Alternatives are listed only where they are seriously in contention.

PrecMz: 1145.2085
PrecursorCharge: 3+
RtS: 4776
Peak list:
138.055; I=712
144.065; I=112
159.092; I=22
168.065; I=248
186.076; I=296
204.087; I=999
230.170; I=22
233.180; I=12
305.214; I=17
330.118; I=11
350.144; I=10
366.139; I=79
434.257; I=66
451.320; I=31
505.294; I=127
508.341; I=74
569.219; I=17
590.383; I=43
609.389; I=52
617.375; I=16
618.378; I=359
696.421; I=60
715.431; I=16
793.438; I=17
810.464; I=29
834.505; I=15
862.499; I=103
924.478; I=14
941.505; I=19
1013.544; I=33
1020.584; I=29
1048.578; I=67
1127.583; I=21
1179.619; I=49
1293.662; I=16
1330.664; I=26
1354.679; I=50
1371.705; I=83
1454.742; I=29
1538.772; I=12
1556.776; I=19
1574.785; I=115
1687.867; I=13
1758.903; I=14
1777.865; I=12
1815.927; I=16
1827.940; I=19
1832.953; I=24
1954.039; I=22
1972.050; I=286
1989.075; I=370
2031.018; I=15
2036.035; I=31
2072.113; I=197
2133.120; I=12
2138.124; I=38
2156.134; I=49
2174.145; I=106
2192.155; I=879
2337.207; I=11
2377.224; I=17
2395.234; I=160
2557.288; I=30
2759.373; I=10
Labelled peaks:
mz,ion
451.320,y(1) +K[TMTpro]
508.341,y(2) +G
609.389,y(3) +T
696.421,y(4) +S
810.464,y(5) +N
941.505,y(6) +M
1127.583,y(7) +W
1371.705,y(9) +PF
434.257,b(1) +[TMTpro]-E
505.294,b(2) +A
618.378,b(3) +L
715.431,b(4) +P
862.499,b(5) +F
1048.578,b(6) +W
1179.619,b(7) +M
1293.662,b(8) +N
1538.772,b(11) +STG
793.438,y(5)-NH3
924.478,y(6)-NH3
1354.679,y(9)-NH3
590.383,a(3)
834.505,a(5)
1020.584,a(6)
138.055,ox HexNAc fragment
144.065,ox HexNAc fragment
168.065,ox HexNAc-2H2O
186.076,ox HexNAc-H2O
204.087,ox HexNAc
366.139,ox HexHexNAc
1989.075,Y0
2192.155,Y1
2395.234,Y2
2557.288,Y3
159.092,Imm-W
305.214,cleaved tag
Leading candidate: [TMTpro]-EALPFWMNSTGK[TMTpro] carrying about 1445 Da of N-glycan of unsettled composition
Match probability: 0.90
Neutral mass: 3432.604 Da

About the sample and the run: The sample material stems from Rattus norvegicus. Sample details: material: hippocampus; time: young adult (8 weeks old at start); tmt mix: ethanol gavage and water gavage rats; fraction: 10. Digestion: trypsin. Instrument used: Q Exactive HF.